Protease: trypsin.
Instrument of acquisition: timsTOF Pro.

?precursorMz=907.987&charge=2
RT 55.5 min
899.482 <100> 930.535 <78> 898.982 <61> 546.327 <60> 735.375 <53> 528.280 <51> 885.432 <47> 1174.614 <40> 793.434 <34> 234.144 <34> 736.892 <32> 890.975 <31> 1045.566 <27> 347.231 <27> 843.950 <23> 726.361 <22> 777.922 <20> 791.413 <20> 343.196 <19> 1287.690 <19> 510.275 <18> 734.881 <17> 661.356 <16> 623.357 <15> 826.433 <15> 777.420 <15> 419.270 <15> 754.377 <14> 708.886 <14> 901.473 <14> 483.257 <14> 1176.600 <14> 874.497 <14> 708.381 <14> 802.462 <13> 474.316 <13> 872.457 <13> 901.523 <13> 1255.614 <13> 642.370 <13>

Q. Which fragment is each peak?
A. y2 +SK = 234.14 | y3 +L = 347.23 | y5 +QA = 546.33 | y6 +D = 661.36 | y8 +LR = 930.54 | y9 +D = 1045.57 | y10 +E = 1174.61 | y11 +L = 1287.69 | y12^2 +Q = 708.38 | y13^2 +G = 736.89 | y14^2 +L = 793.43 | y15^2 +T = 843.95 | y16^2 +G = 872.46 | b4 = 343.20 | b6 +GQ = 528.28 | b9 +LED = 885.43 | b14^2 = 734.88 | b15^2 +L = 791.41 | b6-H2O = 510.28 | b7-H2O = 623.36 | b14-NH3^2 = 726.36 | b16-NH3^2 = 826.43 | precursor-H2O^2 = 898.98 | precursor-NH3^2 = 899.48 | y12^2 iso1 = 708.89

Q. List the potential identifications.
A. AGTLGQLEDLRDQALSK, 99%

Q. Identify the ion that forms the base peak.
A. m/z 899.482: precursor-NH3^2, the whole peptide after loss of ammonia.

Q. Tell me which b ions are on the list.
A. b4, b6, b9, b14 and b15.

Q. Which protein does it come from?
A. Myosin heavy chain (QVE165_LOCUS18469, A0A814LPC1, Adineta steineri), residues 775 to 791 (other genes whose proteins hold it: 12).

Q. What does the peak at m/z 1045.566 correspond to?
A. Ion y9 is the peak at m/z 1045.566: the last 9 residues (DLRDQALSK), charge 1+.